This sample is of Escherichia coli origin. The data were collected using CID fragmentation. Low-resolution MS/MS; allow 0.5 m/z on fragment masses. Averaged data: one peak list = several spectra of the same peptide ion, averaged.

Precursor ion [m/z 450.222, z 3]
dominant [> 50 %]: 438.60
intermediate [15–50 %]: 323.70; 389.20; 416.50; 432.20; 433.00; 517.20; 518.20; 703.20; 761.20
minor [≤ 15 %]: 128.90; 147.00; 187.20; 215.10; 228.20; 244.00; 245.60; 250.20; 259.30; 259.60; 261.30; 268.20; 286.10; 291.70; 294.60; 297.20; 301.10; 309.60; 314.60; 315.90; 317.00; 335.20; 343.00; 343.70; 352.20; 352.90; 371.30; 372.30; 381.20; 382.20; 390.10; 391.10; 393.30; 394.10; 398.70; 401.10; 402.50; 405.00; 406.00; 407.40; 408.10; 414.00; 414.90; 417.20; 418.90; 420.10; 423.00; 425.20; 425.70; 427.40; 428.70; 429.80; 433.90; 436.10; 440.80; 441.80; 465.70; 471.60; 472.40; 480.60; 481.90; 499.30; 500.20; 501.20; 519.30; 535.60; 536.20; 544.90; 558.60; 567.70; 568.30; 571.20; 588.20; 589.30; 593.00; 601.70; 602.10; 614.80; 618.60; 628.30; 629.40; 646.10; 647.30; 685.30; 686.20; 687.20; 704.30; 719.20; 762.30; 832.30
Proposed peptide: LTGM(ox)VQDAQQNK
Match probability: 0.99
Chemical formula: C54H93N17O21S
Protein: Glycerophosphodiester phosphodiesterase, periplasmic (glpQ, P09394)
Residues whose order the peaks leave open: L1-T2, G3-M4, V5-Q6, Q10-N11
Fragment assignments:
b2: 215.10
b6^2+: 323.70
y6^2+: 352.20
b7^2+: 381.20
y3: 389.20
y3 isotope: 390.10
b8^2+ or y7^2+: 416.50
y8^2+: 465.70
b5-H2O or y4-NH3: 500.20
y4: 517.20
y10^2+: 567.70
y5: 588.20
y5 isotope: 589.30
b11^2+: 601.70
b6: 646.10
y6: 703.20
y6 isotope: 704.30
b7: 761.20
b7 isotope: 762.30
b8: 832.30